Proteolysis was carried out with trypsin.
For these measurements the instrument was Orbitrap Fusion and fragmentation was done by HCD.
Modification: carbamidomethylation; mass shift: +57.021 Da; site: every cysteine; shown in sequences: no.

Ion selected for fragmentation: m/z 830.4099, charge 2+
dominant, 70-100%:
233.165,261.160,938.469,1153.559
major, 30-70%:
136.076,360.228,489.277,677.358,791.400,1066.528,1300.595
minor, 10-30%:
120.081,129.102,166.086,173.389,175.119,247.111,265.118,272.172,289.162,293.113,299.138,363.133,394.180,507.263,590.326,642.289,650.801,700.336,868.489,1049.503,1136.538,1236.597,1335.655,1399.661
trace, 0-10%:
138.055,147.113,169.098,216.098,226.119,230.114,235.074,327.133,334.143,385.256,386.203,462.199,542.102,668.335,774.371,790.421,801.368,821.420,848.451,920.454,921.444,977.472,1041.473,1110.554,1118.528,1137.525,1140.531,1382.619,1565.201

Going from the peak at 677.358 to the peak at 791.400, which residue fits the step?
The separation is 114.042, consistent with asparagine (N) at residue mass 114.043.

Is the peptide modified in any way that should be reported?
Yes, the peptide has oxidation on M4.

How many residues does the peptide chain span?
Number of residues: 14.

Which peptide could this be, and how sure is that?
IFVM(ox)SQFNSTSLNR (prob. 0.99)

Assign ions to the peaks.
120.081	imm(F)
175.119	y1
216.098	internal SQ
233.165	a2
235.074	internal M(ox)S
247.111	internal VM(ox)
261.160	b2
289.162	y2
334.143	internal VM(ox)S
360.228	b3
363.133	internal M(ox)SQ
394.180	internal FVM(ox)
462.199	internal VM(ox)SQ
489.277	y4
507.263	b4
590.326	y5
642.289	y11-NH3²⁺
650.801	y11²⁺
668.335	y12-CH4SO²⁺
677.358	y6
700.336	y12²⁺
774.371	y7-NH3
791.400	y7
920.454	y8-H2O
921.444	y8-NH3
938.469	y8
1049.503	y9-NH3
1066.528	y9
1136.538	y10-NH3
1153.559	y10
1236.597	y11-CH4SO
1300.595	y11
1399.661	y12

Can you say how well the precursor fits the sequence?
Compared with the calculated m/z (830.4116), the error amounts to -2.0 ppm.

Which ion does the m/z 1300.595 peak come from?
The signal at m/z 1300.595 is annotated y11: the last 11 residues (MSQFNSTSLNR), charge 1+.

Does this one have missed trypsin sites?
The peptide contains none.

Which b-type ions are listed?
b2, b3 and b4.